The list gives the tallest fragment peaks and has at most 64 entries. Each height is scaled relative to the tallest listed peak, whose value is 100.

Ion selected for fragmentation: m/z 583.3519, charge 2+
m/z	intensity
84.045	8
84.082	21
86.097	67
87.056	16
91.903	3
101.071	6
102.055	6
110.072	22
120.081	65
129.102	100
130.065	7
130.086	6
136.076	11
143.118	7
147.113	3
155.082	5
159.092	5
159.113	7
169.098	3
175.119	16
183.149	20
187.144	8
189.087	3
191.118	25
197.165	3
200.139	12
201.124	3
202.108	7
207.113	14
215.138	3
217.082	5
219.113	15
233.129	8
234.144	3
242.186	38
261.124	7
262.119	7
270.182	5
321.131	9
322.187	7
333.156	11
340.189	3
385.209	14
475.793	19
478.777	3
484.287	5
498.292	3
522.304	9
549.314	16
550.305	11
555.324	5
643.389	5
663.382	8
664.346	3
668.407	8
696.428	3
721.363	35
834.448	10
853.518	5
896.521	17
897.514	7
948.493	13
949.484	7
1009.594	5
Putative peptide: (cam)-VLDLIAHISK
Certainty: moderate, 70%
Precursor neutral mass: 1164.689 Da
Labelled peaks: 84.082 immonium K-NH3 | 86.097 immonium L/I | 110.072 immonium H | 129.102 a1 | 130.086 y1-NH3 | 147.113 y1 | 234.144 y2 | 242.186 a2 | 270.182 b2 | 322.187 internal IAH | 385.209 b3 | 484.287 y4 | 498.292 b4 | 555.324 y5 | 668.407 y6 | 896.521 y8 | 1009.594 y9

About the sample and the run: Proteins were proteolysed with trypsin. Measured on Q Exactive HF (HCD).